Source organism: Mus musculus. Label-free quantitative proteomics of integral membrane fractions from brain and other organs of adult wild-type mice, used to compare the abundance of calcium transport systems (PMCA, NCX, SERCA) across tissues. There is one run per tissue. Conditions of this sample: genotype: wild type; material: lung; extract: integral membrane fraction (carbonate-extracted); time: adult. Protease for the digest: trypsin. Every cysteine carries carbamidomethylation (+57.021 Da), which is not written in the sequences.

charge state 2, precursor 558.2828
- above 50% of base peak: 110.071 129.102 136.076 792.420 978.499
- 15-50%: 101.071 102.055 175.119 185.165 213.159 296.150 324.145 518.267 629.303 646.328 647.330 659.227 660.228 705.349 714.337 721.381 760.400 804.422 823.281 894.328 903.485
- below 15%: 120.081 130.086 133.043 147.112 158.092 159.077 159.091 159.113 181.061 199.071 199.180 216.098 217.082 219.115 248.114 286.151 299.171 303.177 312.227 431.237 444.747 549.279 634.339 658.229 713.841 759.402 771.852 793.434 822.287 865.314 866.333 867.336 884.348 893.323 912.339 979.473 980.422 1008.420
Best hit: HWASTGTSLR, probable
PTMs: none
Molecular formula: C48H74N16O15
Calculated monoisotopic mass: 1114.5520 Da
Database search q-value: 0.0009
Fragment ions:
110.071  imm(H)
158.092  y1-NH3
159.091  imm(W)
175.119  y1
296.150  a2
324.145  b2
549.279  p-H2O 2+
721.381  y7
792.420  y8
978.499  y9
Likely interfering peptide: VLVVTQGSNAK (2+, m/z 558.32): y1 147.112, b2 213.159, b3 312.227, y7 705.349, y8 804.422, y9 903.485